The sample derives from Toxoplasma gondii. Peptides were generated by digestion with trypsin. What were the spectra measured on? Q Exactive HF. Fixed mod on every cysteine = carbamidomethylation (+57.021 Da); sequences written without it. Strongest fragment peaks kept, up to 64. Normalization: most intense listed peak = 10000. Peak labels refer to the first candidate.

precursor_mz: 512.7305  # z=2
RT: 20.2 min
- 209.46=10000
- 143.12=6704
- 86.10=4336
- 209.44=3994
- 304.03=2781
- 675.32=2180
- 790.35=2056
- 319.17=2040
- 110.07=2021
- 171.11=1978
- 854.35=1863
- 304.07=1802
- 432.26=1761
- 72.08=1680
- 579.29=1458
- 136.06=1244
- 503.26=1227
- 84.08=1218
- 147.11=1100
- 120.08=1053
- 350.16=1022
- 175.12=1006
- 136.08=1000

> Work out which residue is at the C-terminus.
Arginine, written R.

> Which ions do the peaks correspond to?
y1 +R (175.12); y3 +GS (319.17); y4 +L (432.26); y5 +M(+15.99) (579.29); y7 +DC (854.35); b2 +GL (171.11); y6-CH4SO (675.32); y7-CH4SO (790.35); a2 (143.12); imm. L/I (86.10)

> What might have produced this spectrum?
GLDCM(+15.99)LGSR
Certainty: very high

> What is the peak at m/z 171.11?
Assignment for m/z 171.11: b2, i.e. the first 2 residues (GL), charge 1+.

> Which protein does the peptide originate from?
Dense granule protein GRA12 (GRA12, S8GHD8), residues 286 to 294.

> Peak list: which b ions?
b2.

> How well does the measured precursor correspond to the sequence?
Against the calculated m/z of 512.7312, the error is -1.3 ppm.